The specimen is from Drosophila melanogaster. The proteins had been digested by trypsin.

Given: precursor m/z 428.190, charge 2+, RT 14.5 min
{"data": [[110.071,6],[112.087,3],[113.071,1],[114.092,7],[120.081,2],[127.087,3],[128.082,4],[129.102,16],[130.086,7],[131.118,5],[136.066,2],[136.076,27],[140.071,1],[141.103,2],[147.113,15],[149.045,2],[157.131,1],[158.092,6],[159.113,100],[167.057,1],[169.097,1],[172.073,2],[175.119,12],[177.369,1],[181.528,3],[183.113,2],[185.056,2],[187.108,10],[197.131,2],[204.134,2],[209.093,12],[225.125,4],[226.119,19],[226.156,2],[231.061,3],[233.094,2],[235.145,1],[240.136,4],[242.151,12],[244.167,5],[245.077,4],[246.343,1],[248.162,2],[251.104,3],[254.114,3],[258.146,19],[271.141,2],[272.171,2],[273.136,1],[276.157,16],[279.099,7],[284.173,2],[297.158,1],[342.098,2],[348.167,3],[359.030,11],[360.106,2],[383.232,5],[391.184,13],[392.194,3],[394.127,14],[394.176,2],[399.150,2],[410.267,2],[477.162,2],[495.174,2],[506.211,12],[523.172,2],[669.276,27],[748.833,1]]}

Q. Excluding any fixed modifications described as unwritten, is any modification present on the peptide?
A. Negative.

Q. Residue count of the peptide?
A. A total of 7 residues.

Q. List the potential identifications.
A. SVYDDEK
Assignment confidence: 0.98

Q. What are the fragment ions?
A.
m/z 147.113: y1
m/z 276.157: y2
m/z 391.184: y3
m/z 506.211: y4
m/z 669.276: y5
m/z 187.108: b2
m/z 129.102: y1-H2O
m/z 130.086: y1-NH3
m/z 258.146: y2-H2O
m/z 169.097: b2-H2O
m/z 159.113: a2
m/z 231.061: int. DD
m/z 245.077: int. DE
m/z 251.104: int. YD-CO
m/z 279.099: int. YD
m/z 360.106: int. DDE
m/z 394.127: int. YDD
m/z 523.172: int. YDDE
m/z 136.076: imm Y

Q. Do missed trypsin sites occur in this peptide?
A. None were missed.

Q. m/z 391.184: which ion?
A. Ion: y3. m/z: 391.184. Corresponds to the last 3 residues (DEK), charge 1+.

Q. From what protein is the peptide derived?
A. Lamin-B receptor (LBR, Q8MLV1), residues 252 to 258.